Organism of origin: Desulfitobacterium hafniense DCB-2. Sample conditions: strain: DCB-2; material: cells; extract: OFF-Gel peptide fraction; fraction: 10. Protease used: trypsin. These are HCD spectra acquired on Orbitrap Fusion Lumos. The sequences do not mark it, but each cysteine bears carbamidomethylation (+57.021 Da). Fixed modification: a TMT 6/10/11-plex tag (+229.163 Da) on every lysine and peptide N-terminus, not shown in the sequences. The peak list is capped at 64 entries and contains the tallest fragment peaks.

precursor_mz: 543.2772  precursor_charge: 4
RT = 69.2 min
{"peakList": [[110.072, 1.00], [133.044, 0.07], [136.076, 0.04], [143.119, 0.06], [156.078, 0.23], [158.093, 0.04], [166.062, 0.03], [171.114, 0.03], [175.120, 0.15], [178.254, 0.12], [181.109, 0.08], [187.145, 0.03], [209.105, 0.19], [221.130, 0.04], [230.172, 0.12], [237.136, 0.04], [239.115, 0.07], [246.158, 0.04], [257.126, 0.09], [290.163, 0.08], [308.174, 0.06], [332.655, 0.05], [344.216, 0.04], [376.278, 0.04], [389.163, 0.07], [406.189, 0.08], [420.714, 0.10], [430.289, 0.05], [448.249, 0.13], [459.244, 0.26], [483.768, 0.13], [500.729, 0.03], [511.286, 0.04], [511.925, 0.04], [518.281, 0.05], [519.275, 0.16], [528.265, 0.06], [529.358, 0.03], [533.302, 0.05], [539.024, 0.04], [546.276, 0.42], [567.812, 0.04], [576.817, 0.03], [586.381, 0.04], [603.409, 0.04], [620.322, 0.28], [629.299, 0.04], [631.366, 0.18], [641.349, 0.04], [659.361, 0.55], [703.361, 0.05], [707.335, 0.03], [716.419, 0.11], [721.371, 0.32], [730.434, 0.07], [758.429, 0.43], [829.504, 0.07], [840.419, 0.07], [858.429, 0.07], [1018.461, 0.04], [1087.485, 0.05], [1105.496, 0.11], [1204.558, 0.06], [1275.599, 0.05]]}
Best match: NDSLVHAVSCHTTLCAR [0.99]
Elemental formula: C86[13C]4H149N28[15N]O29S2
Monoisotopic mass: 2169.0622 Da
Error: +8.1 ppm
Matched intensity: 83%
Explained peaks: 175.120 -> y1; 246.158 -> y2; 406.189 -> y3; 519.275 -> y4; 620.322 -> y5; 721.371 -> y6; 858.429 -> y7; 1018.461 -> y8; 1105.496 -> y9; 1204.558 -> y10; 1275.599 -> y11; 344.216 -> b1; 459.244 -> b2; 546.276 -> b3; 659.361 -> b4; 758.429 -> b5; 448.249 -> b6^2; 483.768 -> b7^2; 533.302 -> b8^2; 576.817 -> b9^2; 158.093 -> y1-NH3; 389.163 -> y3-NH3; 703.361 -> y6-H2O; 840.419 -> y7-H2O; 420.714 -> y7-H2O^2; 500.729 -> y8-H2O^2; 1087.485 -> y9-H2O; 629.299 -> y11-H2O^2; 528.265 -> b3-H2O; 641.349 -> b4-H2O; 567.812 -> b9-H2O^2; 518.281 -> a3; 631.366 -> a4; 730.434 -> a5; 539.024 -> p-NH3^4; 143.119 -> int. AV-CO; 171.114 -> int. AV; 181.109 -> int. HA-CO; 209.105 -> int. HA; 237.136 -> int. VH; 239.115 -> int. HT; 308.174 -> int. VHA; 110.072 -> immonium H; 133.044 -> immonium C(cam); 230.172 -> cleaved tag